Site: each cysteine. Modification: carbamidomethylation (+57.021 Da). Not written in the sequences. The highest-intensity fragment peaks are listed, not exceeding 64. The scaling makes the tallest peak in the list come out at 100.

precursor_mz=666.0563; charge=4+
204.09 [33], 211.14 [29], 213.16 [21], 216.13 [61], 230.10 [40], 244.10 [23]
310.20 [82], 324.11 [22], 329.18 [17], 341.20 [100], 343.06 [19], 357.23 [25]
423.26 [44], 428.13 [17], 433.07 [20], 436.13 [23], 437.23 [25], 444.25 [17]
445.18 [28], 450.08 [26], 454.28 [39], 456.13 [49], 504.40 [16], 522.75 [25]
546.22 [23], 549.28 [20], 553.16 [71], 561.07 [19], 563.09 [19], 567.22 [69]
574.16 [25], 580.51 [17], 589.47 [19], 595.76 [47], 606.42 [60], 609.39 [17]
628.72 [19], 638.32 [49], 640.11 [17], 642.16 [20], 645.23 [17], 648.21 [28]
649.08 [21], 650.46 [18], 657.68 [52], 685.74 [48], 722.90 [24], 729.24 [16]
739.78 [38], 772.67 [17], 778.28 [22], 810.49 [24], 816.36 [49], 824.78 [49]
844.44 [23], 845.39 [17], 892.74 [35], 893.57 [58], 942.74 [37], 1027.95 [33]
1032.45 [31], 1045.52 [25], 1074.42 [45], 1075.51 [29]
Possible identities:
1. SQDNYGLVHADLHHGNFNWDHGK, secure, 99%
Modifications: none
Share of listed intensity explained: 40%
Cleavages seen: 13 of 22
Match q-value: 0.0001
From protein: Amicoumacin kinase (amiN, O34640)
Organism: Bacillus subtilis
Peaks accounted for: 204.09 y2, 341.20 y3, 456.13 y4, 642.16 y5, 1074.42 y9, 606.42 y10^2+, 824.78 y14^2+, 892.74 y15^2+, 595.76 y15^3+, 942.74 y16^2+, 628.72 y16^3+, 1027.95 y18^2+, 739.78 y19^3+, 216.13 b2, 445.18 b4, 778.28 b7, 657.68 b12^2+, 324.11 y3-NH3, 428.13 b4-NH3, 648.21 b6-NH3 or b12-H2O^2+, 1075.51 y9 iso1

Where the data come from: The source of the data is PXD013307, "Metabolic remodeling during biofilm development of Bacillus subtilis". Sampled organism(s): Bacillus subtilis subsp. subtilis NCIB 3610 = ATCC 6051 = DSM 10. Recorded for this sample: strain: NCIB 3610; material: pellicle biofilm cells; time: 32 h. The digesting enzyme was trypsin. Fragmentation mode: HCD. Fragment masses are of low resolution, good to about 0.5 m/z.